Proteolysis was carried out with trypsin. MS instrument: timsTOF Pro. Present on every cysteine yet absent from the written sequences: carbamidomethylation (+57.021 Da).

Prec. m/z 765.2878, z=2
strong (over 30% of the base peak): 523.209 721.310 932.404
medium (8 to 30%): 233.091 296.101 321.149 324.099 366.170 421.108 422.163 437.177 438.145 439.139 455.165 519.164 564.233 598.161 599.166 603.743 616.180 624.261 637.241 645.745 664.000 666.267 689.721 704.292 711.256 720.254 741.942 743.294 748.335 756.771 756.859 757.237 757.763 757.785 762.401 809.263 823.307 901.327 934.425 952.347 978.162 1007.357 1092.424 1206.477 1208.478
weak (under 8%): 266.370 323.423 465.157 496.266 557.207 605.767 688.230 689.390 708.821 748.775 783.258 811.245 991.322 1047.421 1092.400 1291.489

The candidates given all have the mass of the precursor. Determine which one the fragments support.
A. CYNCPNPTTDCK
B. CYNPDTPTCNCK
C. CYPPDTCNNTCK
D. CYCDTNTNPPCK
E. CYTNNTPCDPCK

The peptide is CYNCPNPTTDCK (A). Match counts for b and y ions: 12 for A, 5 for B, 3 for C, 4 for D and 3 for E.

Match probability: 99%
Annotated peaks: 422.163 = y3 +DCK | 523.209 = y4 +T | 624.261 = y5 +T | 721.310 = y6 +P | 932.404 = y8 +PN | 1092.424 = y9 +C | 1206.477 = y10 +N | 603.743 = y10++ | 324.099 = b2 +CY | 438.145 = b3 +N | 598.161 = b4 +C | 809.263 = b6 +PN | 1007.357 = b8 +PT | 704.292 = y6-NH3 | 421.108 = b3-NH3 | 296.101 = a2 | 756.771 = prec-NH3++